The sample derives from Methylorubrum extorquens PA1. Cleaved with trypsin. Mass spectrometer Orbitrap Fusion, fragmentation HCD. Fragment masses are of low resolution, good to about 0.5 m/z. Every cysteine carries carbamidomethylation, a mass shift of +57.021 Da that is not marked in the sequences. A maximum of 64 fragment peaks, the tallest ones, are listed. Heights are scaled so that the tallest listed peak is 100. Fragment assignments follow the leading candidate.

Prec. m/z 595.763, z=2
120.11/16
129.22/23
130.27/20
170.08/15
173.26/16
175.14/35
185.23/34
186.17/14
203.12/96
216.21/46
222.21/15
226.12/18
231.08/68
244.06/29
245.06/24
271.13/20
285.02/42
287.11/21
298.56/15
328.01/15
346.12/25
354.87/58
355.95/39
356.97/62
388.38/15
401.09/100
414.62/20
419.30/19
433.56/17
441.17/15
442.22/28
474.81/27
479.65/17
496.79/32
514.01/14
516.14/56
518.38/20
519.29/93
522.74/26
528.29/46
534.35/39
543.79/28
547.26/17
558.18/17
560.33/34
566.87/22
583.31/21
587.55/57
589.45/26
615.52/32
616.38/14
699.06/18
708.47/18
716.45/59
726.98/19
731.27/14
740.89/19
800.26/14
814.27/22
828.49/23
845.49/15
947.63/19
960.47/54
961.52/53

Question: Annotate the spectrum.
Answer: {"175.14": "y1", "203.12": "a2", "231.08": "b2", "287.11": "y2-NH3", "328.01": "b3-H2O", "346.12": "b3", "401.09": "y3", "516.14": "y4", "558.18": "b5-H2O", "615.52": "y5", "616.38": "y5 13C", "716.45": "y6", "845.49": "y7", "960.47": "y8"}

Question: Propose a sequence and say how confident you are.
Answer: {"TEDETVDPER": 0.99}

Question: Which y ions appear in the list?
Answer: y1, y3, y4, y5, y6, y7 and y8.